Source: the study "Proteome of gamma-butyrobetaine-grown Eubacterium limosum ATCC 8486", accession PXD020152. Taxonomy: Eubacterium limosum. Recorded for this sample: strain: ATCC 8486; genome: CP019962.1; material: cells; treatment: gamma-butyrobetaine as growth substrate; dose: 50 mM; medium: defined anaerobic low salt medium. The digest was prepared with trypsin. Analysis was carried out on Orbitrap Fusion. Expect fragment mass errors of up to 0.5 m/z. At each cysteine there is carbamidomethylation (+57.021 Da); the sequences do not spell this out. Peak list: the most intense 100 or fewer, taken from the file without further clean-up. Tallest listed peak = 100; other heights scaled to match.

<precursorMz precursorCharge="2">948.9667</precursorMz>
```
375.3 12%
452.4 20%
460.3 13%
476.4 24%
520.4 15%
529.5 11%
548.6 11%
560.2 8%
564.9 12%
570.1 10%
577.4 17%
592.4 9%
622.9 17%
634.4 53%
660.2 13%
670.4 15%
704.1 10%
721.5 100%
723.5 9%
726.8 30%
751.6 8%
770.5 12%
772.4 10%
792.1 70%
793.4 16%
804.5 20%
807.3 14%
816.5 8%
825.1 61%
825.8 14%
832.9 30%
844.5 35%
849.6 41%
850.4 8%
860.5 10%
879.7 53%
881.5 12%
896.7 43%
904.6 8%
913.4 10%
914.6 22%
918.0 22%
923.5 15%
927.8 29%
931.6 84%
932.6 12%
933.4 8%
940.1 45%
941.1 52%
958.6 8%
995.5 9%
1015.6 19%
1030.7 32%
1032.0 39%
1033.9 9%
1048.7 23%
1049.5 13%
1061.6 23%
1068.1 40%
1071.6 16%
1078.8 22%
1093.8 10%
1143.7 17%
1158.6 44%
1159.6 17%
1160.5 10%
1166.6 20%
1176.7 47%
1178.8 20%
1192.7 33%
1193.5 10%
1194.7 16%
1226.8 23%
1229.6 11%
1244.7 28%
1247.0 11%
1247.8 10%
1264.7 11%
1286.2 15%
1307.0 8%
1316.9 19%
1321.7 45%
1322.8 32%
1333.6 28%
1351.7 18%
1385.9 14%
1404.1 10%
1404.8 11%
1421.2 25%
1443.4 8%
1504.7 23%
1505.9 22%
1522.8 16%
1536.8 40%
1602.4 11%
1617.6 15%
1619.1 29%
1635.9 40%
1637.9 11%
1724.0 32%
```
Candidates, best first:
  TFIDVENQTGASSATISR [99%]
Modifications: none
Mass error: -1.9 ppm
Bonds covered: 10 of 17
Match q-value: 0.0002
Protein match: DNA-binding transcriptional regulator (B2M23_13145, A0A0U3EE56)
Protein's organism: Eubacterium limosum
Measured neutral mass: 1895.919 Da
Identified fragments: 375.3 -> y(3); 476.4 -> y(4); 634.4 -> y(6); 721.5 -> y(7); 849.6 -> y(9); 1078.8 -> y(11); 1192.7 -> y(12); 1321.7 -> y(13); 825.1 -> y(16)^2; 1048.7 -> b(9); 1176.7 -> b(11); 1522.8 -> b(15); 1635.9 -> b(16); 1061.6 -> y(11)-NH3; 1030.7 -> b(9)-H2O; 1158.6 -> b(11)-H2O; 1404.8 -> b(14)-NH3; 940.1 -> p-H2O^2; 1193.5 -> y(12) isotope; 1322.8 -> y(13) isotope